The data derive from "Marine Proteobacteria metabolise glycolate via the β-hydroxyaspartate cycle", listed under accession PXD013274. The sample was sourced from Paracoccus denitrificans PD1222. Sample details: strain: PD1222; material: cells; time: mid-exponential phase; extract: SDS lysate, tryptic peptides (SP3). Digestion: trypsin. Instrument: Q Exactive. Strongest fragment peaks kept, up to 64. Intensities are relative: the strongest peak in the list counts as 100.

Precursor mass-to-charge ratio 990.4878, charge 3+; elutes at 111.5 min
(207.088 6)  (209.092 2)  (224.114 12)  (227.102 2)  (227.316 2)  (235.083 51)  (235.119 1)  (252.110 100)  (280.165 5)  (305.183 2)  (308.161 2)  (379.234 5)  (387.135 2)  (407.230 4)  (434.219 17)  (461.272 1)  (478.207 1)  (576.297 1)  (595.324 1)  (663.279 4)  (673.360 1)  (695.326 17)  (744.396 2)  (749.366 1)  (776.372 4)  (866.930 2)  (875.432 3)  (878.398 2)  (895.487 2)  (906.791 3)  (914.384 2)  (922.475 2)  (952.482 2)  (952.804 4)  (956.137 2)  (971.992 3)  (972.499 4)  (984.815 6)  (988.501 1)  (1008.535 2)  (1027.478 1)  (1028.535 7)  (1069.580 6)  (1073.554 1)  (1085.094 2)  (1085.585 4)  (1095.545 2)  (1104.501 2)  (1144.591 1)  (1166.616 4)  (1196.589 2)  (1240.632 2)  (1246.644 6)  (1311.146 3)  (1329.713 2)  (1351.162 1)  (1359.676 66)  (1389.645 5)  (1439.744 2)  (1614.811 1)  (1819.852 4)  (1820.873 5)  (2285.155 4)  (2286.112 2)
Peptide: NHPEC(+57.02)YLIVLLIDERPEEVTDMQR
P(correct): 99%
Chemical formula: C128H205N35O42S2
Cleavages seen: 13 of 23
Source protein: Transcription termination factor Rho (rho, A1AXX5)
Residues: 214-237
Protein's organism: Paracoccus denitrificans
Neutral mass: 2968.442 Da
Peak annotations:
y(3) 434.219
y(6) 749.366
y(7) 878.398
y(9) 1104.501
y(11) 1389.645
y(11) 2+ 695.326
y(15) 2+ 922.475
y(16) 2+ 971.992
y(17) 2+ 1028.535
y(18) 2+ 1085.094
y(19) 2+ 1166.616
y(20) 2+ 1246.644
y(21) 2+ 1311.146
y(22) 2+ 1359.676
y(22) 3+ 906.791
b(2) 252.110
b(4) 478.207
b(7) 914.384
b(8) 1027.478
y(22)-NH3 2+ 1351.162
b(2)-NH3 235.083
a(2) 224.114
prec-NH3 3+ 984.815
internal-PE-H2O 209.092
internal-PE 227.102
internal-HP 235.119
internal-PEC(+57.02) 387.135
internal-PEC(+57.02)YL 663.279
y(16) 2+ M+1 972.499